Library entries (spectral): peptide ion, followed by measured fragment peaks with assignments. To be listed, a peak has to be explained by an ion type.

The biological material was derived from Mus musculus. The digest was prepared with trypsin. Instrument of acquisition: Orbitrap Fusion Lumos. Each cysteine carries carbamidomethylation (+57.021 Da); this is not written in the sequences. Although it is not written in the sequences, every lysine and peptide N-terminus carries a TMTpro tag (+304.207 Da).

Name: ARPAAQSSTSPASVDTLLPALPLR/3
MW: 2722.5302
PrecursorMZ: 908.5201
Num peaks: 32
175.120 40 y1
256.129 12 SPA internal
282.182 10 LPA internal
287.135 11 AQS internal
368.232 29 y3-NH3
385.258 19 y3
537.305 10 b8(2+)
587.835 18 b9(2+)
622.342 19 b10-H2O(2+)
631.347 39 b10(2+)
649.402 10 y6-NH3
666.434 100 y6
715.392 30 b12(2+)
749.902 15 b13-H2O(2+)
758.910 26 b13(2+)
779.521 30 y7
799.943 9 b14-NH3(2+)
865.962 22 b15(2+)
866.458 31 b15(2+) isotope
892.610 18 y8
916.482 10 b16(2+)
993.649 49 y9
1108.681 36 y10
1207.743 12 y11
1233.694 24 a10
1261.682 21 b10
1294.776 14 y12
1295.790 15 y12 isotope
1365.811 11 y13
1411.764 14 b12-H2O
1462.869 18 y14
1463.872 19 y14 isotope
Match confidence: 0.99

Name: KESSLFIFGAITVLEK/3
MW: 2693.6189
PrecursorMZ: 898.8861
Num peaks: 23
102.055 6 imm. E
120.082 18 imm. F
201.124 5 SL internal
205.098 4 FG internal
276.136 7 FGA internal
305.217 18 cleaved tag
433.785 6 b2(2+)
451.322 36 y1
520.816 31 b4(2+)
568.357 5 b5-H2O(2+)
577.360 45 b5(2+)
580.369 21 y2
641.887 6 b6-H2O(2+)
650.896 100 b6(2+)
693.449 46 y3
707.432 38 b7(2+)
780.970 10 b8(2+)
781.477 13 b8(2+) isotope
792.518 10 y4
809.481 31 b9(2+)
845.004 17 b10(2+)
893.566 19 y5
1153.718 7 b5
Match confidence: 0.99

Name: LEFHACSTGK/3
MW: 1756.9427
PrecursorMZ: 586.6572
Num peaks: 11
110.072 100 imm. H
120.081 16 imm. F
390.306 4 a1
416.240 10 b4(2+)
418.301 10 b1
451.326 5 y1
508.346 6 y2
547.344 34 b2
609.389 6 y3
666.417 13 a3
694.412 44 b3
Match confidence: 0.99

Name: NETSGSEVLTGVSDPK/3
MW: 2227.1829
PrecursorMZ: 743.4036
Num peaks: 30
102.055 11 imm. E
157.097 3 GV internal
159.077 4 TG internal
197.129 2 LT-H2O internal
199.072 7 SE-H2O internal
215.140 5 LT internal
217.083 4 SE internal
274.690 11 y2(2+)
305.216 6 cleaved tag
419.260 5 b1
451.322 17 y1
548.377 100 y2
649.351 16 b3
663.404 10 y3
718.368 2 b4-H2O
736.387 11 b4
750.436 14 y4
775.393 3 b5-H2O
793.404 19 b5
849.506 2 y5
862.429 16 b6-H2O
880.435 15 b6
906.525 6 y6
991.469 6 b7-H2O
1007.578 4 y7
1009.480 58 b7
1080.551 4 a8
1090.531 2 b8-H2O
1108.550 25 b8
1221.636 4 b9
Match confidence: 0.99

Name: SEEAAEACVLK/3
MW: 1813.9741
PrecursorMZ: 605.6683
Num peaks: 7
102.055 30 imm. E
305.218 29 cleaved tag
451.321 100 y1
564.407 39 y2
650.339 36 b3
721.372 68 b4
792.416 38 b5
Match confidence: 0.99